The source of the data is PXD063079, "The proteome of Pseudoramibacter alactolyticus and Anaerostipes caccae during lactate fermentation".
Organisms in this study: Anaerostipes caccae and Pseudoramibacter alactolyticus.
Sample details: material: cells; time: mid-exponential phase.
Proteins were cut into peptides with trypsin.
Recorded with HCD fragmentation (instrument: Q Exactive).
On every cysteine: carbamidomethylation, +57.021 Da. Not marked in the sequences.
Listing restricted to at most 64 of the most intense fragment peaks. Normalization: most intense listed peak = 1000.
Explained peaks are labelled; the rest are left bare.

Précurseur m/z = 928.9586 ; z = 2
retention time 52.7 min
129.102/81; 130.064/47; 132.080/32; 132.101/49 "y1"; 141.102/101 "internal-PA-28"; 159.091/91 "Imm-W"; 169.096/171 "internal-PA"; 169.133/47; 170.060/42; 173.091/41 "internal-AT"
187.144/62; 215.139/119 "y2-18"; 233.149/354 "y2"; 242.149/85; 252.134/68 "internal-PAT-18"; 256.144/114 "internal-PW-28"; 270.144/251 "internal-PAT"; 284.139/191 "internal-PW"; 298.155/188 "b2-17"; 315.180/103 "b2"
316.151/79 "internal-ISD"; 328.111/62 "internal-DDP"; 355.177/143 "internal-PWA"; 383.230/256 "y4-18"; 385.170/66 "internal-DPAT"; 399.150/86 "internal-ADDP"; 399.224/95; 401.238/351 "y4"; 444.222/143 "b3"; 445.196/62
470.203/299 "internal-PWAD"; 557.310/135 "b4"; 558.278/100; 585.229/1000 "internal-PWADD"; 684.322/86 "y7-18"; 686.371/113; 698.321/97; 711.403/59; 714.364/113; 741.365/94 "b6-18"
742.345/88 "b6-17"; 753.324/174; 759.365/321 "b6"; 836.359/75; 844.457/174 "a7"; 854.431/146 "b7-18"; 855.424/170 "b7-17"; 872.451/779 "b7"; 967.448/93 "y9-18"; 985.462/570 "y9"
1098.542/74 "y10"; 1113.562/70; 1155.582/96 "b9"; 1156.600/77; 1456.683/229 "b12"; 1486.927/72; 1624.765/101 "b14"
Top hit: WKEISDIPWADDPATI
Assignment confidence: 99%
Mods: none | Error: +1.8 ppm | Intensity explained: 83% | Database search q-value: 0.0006 | Source protein: Dehydratase large subunit (HMP0721_1963, E6MIX8) | Observed mass: 1855.903 Da